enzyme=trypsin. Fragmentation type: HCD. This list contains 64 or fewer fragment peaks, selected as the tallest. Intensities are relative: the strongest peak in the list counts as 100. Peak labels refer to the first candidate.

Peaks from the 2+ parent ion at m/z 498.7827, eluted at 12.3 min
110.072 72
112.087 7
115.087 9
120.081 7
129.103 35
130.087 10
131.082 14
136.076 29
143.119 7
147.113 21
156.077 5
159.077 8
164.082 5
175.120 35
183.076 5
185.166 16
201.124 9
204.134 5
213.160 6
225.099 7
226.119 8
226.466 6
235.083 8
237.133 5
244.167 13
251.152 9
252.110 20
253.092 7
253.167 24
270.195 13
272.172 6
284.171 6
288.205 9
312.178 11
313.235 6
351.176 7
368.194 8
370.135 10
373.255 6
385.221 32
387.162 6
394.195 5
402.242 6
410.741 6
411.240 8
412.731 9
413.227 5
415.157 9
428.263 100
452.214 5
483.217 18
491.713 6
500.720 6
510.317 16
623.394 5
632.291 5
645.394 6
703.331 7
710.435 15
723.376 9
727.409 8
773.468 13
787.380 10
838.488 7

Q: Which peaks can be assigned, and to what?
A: 175.120 y1 +R, 373.255 y3 +VV, 510.317 y4 +H, 623.394 y5 +I, 710.435 y6 +S, 838.488 y7 +Q, 159.077 b2 +SA, 723.376 b7, 410.741 y7-18^2, 411.240 y7-17^2, 131.082 a2, 110.072 immonium H, 112.087 immonium R-17

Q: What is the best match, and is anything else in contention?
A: SAQSIHVVR (99%)

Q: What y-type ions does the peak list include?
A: y1, y3, y4, y5, y6 and y7.

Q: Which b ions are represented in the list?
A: b2 and b7.

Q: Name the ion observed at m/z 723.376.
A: The identity of the m/z 723.376 peak is b7: the first 7 residues (SAQSIHV), charge 1+.